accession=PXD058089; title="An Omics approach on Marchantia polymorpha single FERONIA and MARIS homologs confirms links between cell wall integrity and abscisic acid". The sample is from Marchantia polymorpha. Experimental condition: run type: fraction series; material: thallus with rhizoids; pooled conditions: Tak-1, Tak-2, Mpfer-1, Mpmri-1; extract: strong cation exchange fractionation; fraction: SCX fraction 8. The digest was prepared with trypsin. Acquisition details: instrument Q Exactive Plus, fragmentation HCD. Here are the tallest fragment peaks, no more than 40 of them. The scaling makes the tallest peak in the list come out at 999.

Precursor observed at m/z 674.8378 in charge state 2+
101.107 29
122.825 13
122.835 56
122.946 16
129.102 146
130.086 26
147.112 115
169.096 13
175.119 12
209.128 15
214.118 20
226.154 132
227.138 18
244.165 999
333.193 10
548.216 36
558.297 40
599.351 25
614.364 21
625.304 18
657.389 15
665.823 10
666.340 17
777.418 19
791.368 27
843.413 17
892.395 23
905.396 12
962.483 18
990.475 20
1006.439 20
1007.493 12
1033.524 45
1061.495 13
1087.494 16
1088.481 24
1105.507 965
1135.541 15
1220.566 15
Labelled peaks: {"101.11": "immonium K", "129.10": "y1-H2O", "130.09": "y1-NH3", "147.11": "y1", "214.12": "b2", "226.15": "y2-H2O", "227.14": "y2-NH3", "244.17": "y2", "548.22": "int. PGMFD", "558.30": "b5", "625.30": "y11 2+", "665.82": "prec-H2O 2+", "791.37": "y7", "843.41": "b8", "962.48": "a9", "990.48": "b9", "1087.49": "b10-H2O", "1088.48": "b10-NH3", "1105.51": "b10", "1135.54": "y10"}
Candidate: VNTSRPGMFDPK (almost certain)
Modified residues: none
Formula: C58H93N17O18S
Precursor error: +0.4 ppm
Bonds covered: 7 of 11